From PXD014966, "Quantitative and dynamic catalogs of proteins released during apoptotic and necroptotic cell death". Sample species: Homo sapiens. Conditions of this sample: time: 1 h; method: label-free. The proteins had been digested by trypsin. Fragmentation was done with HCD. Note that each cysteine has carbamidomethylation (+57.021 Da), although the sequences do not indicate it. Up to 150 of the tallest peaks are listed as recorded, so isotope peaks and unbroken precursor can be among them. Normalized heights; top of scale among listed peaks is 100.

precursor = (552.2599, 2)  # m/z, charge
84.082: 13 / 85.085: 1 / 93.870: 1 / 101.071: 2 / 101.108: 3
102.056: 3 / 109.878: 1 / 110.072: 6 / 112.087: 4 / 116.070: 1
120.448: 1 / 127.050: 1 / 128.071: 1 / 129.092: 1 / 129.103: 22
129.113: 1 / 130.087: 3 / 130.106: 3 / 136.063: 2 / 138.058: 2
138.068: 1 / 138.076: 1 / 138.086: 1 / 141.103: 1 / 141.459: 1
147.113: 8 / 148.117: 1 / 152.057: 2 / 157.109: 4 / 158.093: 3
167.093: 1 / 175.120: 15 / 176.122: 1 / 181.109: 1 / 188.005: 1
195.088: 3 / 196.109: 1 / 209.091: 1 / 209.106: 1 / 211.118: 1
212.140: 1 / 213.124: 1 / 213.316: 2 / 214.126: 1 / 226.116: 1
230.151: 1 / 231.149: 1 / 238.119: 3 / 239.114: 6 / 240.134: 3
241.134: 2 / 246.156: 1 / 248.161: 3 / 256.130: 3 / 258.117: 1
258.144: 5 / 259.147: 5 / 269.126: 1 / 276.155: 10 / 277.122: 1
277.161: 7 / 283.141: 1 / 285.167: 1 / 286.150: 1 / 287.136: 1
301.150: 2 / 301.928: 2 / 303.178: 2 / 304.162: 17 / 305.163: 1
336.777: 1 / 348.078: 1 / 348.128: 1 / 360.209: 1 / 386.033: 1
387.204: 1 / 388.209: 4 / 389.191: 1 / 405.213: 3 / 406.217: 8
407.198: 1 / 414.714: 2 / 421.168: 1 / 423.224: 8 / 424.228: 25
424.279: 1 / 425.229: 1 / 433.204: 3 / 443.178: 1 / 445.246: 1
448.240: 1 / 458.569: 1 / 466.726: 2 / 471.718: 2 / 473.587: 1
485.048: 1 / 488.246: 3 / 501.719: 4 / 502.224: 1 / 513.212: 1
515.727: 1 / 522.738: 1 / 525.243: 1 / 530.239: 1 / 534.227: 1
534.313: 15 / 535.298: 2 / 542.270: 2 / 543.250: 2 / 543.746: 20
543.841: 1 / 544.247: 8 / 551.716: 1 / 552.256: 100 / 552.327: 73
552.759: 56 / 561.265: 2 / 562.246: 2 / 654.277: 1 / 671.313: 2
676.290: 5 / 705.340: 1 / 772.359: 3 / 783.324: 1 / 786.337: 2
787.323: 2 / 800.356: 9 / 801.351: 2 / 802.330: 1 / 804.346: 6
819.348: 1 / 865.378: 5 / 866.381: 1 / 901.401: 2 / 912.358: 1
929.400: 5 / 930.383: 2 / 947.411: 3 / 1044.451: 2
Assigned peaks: parent^2+ 552.26 | parent^2+ M+1 552.76 | parent-NH3^2+ 543.75 | y2 304.16 | y1 175.12 | b6 800.36 | parent-NH3^2+ M+1 544.25 | b7 929.40 | R-NH3 immonium 112.09 | y1-H2O 157.11 | E immonium 102.06 | y1-NH3 158.09 | a6 772.36 | y7 947.41 | y3 433.20 | parent-H2O^2+ 543.25 | y7-NH3 930.38 | b4 542.27 | b5 671.31 | a7 901.40 | Q immonium 101.07 | y4 562.25 | y2 M+1 305.16 | b6-NH3 783.32 | b2 285.17 | y2-NH3 287.14 | y6 819.35 | y1 M+1 176.12 | y6-NH3 802.33 | y2-H2O 286.15 | a1 129.11 | b4-NH3 525.24
Candidates, best first:
- RQQEEEER - 0.99
PTMs: none; Formula: C42H70N16O19; Calculated mass: 1102.5003 Da; Error: +4.5 ppm; Explained intensity: 44%; Bond coverage: 6 of 7; Organism: Homo sapiens